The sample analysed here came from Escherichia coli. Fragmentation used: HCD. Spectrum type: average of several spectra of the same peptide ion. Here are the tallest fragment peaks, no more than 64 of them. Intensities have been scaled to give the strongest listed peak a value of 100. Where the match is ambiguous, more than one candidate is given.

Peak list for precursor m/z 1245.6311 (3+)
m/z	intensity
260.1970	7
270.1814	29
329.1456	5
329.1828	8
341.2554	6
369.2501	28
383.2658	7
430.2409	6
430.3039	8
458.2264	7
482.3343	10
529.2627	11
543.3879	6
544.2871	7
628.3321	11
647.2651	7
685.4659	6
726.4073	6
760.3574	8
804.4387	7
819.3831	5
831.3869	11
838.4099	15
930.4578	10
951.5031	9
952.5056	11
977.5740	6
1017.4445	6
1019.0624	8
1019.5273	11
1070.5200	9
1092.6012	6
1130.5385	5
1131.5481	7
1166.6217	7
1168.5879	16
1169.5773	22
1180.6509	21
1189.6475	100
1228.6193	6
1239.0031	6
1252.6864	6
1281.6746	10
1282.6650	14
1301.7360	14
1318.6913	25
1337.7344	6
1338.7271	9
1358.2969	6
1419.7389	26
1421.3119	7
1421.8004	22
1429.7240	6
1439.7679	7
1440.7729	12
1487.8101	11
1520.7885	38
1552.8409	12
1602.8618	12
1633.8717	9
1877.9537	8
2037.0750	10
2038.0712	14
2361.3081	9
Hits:
  AVVVIDENDN[+0.9840]VIFSQ[+0.9840]LVDEITTEPDYEAALAVLK: low
  AVVVIDEN[+0.9840]DNVIFSQ[+0.9840]LVDEITTEPDYEAALAVLK: low
Taxon: Escherichia coli
What each peak is for the leading candidate: 260.1970 (y2); 270.1814 (b3); 341.2554 (y3-H2O); 369.2501 (b4); 430.3039 (y4); 482.3343 (b5); 543.3879 (y5); 647.2651 (internal-PDYEAA); 685.4659 (y7); 726.4073 (b7); 977.5740 (y9); 1092.6012 (y10); 1169.5773 (b11); 1189.6475 (y11); 1282.6650 (b12); 1318.6913 (y12); 1419.7389 (y13); 1429.7240 (b13); 1520.7885 (y14); 1633.8717 (y15); 1877.9537 (y17)